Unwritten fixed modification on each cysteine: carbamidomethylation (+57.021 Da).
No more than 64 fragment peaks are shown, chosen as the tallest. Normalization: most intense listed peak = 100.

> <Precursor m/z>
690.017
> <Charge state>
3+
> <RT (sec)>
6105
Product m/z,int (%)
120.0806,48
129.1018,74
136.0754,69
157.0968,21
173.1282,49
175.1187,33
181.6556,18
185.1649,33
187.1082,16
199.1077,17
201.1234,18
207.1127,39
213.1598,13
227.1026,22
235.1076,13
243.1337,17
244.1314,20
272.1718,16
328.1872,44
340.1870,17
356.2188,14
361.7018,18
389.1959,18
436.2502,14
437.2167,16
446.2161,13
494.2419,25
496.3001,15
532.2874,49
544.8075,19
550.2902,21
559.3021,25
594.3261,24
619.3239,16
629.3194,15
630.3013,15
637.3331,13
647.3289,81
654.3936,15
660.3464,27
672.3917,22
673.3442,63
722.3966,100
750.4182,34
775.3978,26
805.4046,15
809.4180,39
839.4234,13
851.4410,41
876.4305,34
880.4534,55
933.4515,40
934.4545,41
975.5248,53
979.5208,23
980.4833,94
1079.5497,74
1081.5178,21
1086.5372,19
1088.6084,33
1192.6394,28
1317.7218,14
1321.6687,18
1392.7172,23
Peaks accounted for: 722.3966: y6 | 980.4833: y8 | 129.1018: a2 | 1079.5497: y9 | 120.0806: imm(F) | 851.4410: y7 | 175.1187: y1 | 1192.6394: y10 | 1392.7172: y12 | 157.0968: b2 | 244.1314: b3 | 1321.6687: y11 | 361.7018: y6^2 | 496.3001: y4 | 839.4234: y15^2
Proposed sequence: GVSFEGVAEIVEEPEALHR, probability 0.99
Modified residues: none
Chemical formula: C91H142N24O31
Calculated monoisotopic mass: 2067.0273 Da
Share of listed intensity explained: 31%
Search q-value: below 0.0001
Taxon: Mycobacterium tuberculosis
Observed mass: 2067.029 Da
Stretches of unproven order: G1-V2, E5-V7, P14-E15, A16-H18

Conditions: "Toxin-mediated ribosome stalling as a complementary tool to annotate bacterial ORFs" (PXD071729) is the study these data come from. organism=Mycobacterium tuberculosis H37Rv. The study uses induction of the ribosome-stalling toxin VapC4 in Mycobacterium tuberculosis to find newly synthesized proteins and help annotate open reading frames. A vapC4 expression plasmid was induced (or not) with anhydrotetracycline in a parental strain and a vapBC4 deletion strain, and nascent proteins were labelled and enriched. Protein digestion was performed with trypsin. Mass spectrometer used: Orbitrap Eclipse.